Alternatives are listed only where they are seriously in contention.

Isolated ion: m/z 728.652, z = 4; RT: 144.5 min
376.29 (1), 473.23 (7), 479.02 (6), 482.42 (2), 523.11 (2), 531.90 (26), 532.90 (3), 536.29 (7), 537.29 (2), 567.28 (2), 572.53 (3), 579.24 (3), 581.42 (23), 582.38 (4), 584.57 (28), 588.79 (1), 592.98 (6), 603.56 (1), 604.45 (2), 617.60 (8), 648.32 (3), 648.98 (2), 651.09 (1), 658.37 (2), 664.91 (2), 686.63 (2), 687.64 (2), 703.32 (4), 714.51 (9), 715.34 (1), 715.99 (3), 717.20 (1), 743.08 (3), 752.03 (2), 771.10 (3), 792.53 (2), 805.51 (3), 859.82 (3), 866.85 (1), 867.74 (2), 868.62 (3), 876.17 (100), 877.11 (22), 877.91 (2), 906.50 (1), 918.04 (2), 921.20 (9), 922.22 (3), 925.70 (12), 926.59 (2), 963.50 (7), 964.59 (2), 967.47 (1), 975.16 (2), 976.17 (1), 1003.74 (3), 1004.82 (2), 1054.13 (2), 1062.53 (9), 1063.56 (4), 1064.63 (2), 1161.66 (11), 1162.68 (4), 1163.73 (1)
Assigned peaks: 714.51 y11++ | 771.10 y12++ | 876.17 y14++ | 584.57 y14+++ | 925.70 y15++ | 975.16 y16++ | 1003.74 y17++ | 1054.13 y18++ | 658.37 b4 | 805.51 b5 | 963.50 b7 | 1062.53 b8 | 531.90 b8++ | 1161.66 b9 | 581.42 b9++ | 686.63 b11++ | 743.08 b12++ | 792.53 b13++ | 964.59 b7 iso1 | 1063.56 b8 iso1 | 1162.68 b9 iso1
Possible identities:
* (tmt)-GEELFTGVVPILVELDGDVNGH(ox)K(tmt), 35%
* other, 65%

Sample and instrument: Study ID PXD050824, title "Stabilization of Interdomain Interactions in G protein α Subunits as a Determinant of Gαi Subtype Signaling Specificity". Species sampled: Homo sapiens. The protease here was trypsin. These are CID spectra acquired on Orbitrap Fusion. Low-resolution MS/MS; allow 0.5 m/z on fragment masses.